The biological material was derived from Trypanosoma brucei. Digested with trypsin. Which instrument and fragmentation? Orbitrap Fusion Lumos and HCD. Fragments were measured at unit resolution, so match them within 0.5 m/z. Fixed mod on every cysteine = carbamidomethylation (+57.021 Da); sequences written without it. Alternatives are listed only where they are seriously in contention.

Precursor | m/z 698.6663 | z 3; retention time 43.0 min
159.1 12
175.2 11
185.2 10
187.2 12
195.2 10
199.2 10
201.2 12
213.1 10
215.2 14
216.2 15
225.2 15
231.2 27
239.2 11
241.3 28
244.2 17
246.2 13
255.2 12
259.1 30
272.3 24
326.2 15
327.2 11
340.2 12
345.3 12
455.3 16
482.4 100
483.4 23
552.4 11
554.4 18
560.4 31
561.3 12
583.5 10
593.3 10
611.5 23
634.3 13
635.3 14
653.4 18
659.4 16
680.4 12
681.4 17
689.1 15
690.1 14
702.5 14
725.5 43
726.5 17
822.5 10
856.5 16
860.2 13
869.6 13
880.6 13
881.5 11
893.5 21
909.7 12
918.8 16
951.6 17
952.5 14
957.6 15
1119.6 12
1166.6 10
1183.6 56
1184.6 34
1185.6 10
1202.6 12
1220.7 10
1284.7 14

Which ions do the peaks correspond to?
175.2 y1 | 272.3 y2 | 482.4 y4 | 611.5 y5 | 725.5 y6 | 856.5 y7 | 957.6 y8 | 1183.6 y10 | 1284.7 y11 | 918.8 y16^2+ | 259.1 b2 | 255.2 y2-NH3 | 1166.6 y10-NH3 | 583.5 y10-H2O^2+ | 702.5 y12-H2O^2+ | 909.7 y16-H2O^2+ | 340.2 b3-H2O | 455.3 b4-H2O | 893.5 b8-H2O | 1119.6 b10-H2O | 560.4 b10-H2O^2+ | 951.6 b17-H2O^2+ | 231.2 a2 | 483.4 y4 iso1 | 726.5 y6 iso1 | 1184.6 y10 iso1

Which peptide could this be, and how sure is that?
EEVDISHTPETMNEPLPR 99%

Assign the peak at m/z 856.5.
It is y7 at m/z 856.5: the last 7 residues (MNEPLPR), charge 1+.

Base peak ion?
Peak at m/z 482.4, assigned y4: the last 4 residues (PLPR), charge 1+.